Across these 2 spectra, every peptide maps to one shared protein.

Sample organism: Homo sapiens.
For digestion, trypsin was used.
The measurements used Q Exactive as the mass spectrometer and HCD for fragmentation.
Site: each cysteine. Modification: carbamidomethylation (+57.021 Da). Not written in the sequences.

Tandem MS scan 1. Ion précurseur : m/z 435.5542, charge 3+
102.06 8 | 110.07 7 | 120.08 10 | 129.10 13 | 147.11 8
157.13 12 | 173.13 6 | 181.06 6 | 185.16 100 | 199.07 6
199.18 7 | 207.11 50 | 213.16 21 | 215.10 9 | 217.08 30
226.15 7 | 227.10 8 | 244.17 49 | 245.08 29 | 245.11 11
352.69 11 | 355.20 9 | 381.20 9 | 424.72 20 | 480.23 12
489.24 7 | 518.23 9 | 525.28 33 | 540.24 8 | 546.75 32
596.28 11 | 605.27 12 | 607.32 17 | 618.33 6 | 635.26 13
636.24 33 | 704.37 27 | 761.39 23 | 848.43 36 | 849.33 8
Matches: {"LVDQ[Deamidated]SGPPHEPK": "99%"}
Ions assigned: 102.06 E immonium; 110.07 H immonium; 129.10 y1-18; 147.11 y1; 185.16 a2; 199.07 internal-Q[Deamidated]S-18; 213.16 b2; 215.10 internal-VD; 217.08 internal-Q[Deamidated]S; 226.15 y2-18; 227.10 internal-EP; 244.17 y2; 245.08 internal-DQ[Deamidated]; 352.69 y6^2; 355.20 y3-18; 381.20 y7^2; 424.72 y8^2; 480.23 y9-18^2; 489.24 y9^2; 546.75 y10^2; 596.28 y11^2; 607.32 y5; 704.37 y6; 761.39 y7; 848.43 y8

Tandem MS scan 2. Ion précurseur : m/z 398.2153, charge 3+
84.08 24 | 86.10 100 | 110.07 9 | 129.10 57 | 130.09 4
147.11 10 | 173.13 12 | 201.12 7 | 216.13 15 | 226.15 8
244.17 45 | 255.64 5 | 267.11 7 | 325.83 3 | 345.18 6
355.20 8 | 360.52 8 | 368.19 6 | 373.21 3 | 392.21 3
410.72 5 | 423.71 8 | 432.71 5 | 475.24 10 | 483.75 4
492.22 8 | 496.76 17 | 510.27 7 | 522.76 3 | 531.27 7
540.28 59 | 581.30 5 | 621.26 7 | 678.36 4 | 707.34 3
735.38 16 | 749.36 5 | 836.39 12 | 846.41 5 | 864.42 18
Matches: {"LSKEGPAHEPK": "99%"}
Ions assigned: 84.08 K-17 immonium; 86.10 L/I immonium; 110.07 H immonium; 129.10 y1-18; 130.09 y1-17; 147.11 y1; 173.13 a2; 201.12 b2; 216.13 internal-SK; 226.15 y2-18; 244.17 y2; 255.64 y4^2; 267.11 internal-HE; 345.18 internal-SKE; 355.20 y3-18; 360.52 y10^3; 368.19 y7^2; 373.21 y3; 392.21 precursor-18^3; 410.72 b8^2; 423.71 y8-18^2; 432.71 y8^2; 475.24 b9^2; 496.76 y9^2; 510.27 y4; 531.27 y10-18^2; 540.28 y10^2; 581.30 y5; 678.36 y6; 735.38 y7; 846.41 y8-18; 864.42 y8

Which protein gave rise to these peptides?
Double-stranded RNA-specific adenosine deaminase (ADAR, P55265).

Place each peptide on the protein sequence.
LSKEGPAHEPK (635-645), LVDQSGPPHEPK (746-757).

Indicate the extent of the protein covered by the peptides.
Covered residues: 23/1226 (2%).